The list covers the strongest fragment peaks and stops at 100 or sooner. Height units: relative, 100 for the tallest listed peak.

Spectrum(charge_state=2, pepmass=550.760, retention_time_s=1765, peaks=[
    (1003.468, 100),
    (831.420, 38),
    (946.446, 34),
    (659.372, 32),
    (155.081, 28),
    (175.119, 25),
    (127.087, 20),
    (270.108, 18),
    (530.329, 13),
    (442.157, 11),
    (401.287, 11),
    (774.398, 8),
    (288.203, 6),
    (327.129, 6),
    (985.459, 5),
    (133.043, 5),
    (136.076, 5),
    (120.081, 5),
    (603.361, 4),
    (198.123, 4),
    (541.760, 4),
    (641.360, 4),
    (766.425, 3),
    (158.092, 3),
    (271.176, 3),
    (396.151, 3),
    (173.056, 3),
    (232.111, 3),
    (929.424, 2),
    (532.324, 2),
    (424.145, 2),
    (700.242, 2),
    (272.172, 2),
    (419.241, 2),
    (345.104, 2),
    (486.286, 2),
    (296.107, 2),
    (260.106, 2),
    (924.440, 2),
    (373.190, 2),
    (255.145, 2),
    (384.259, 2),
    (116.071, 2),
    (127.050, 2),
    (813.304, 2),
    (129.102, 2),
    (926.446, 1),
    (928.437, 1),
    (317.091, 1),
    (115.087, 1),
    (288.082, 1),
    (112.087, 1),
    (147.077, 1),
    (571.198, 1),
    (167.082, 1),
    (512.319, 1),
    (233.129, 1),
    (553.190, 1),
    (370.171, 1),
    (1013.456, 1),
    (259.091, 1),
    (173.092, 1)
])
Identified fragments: [(112.087, "immonium R-NH3"), (127.087, "a(2)"), (155.081, "b(2)"), (158.092, "y(1)-NH3"), (173.056, "int. GD"), (175.119, "y(1)"), (259.091, "int. EE"), (270.108, "b(3)"), (271.176, "y(2)-NH3"), (288.082, "int. DGD"), (288.203, "y(2)"), (327.129, "b(4)"), (345.104, "int. GDGD"), (384.259, "y(3)-NH3"), (401.287, "y(3)"), (424.145, "b(5)-H2O"), (442.157, "b(5)"), (512.319, "y(4)-H2O"), (530.329, "y(4)"), (541.760, "precursor-H2O++"), (553.190, "b(6)-H2O"), (571.198, "b(6)"), (641.360, "y(5)-H2O"), (659.372, "y(5)"), (700.242, "b(7)"), (774.398, "y(6)"), (831.420, "y(7)"), (928.437, "y(8)-H2O"), (929.424, "y(8)-NH3"), (946.446, "y(8)"), (985.459, "y(9)-H2O"), (1003.468, "y(9)")]
Sequence: PGDGDEELLR (very likely, 90%)
Mods: none
Theoretical neutral mass: 1099.5146 Da
Intensity explained: 85%
Cleavages seen: 9 of 9
Organism: Homo sapiens
Measured neutral mass: 1099.505 Da

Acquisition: Source organism: Homo sapiens. Method used for fragmentation: HCD.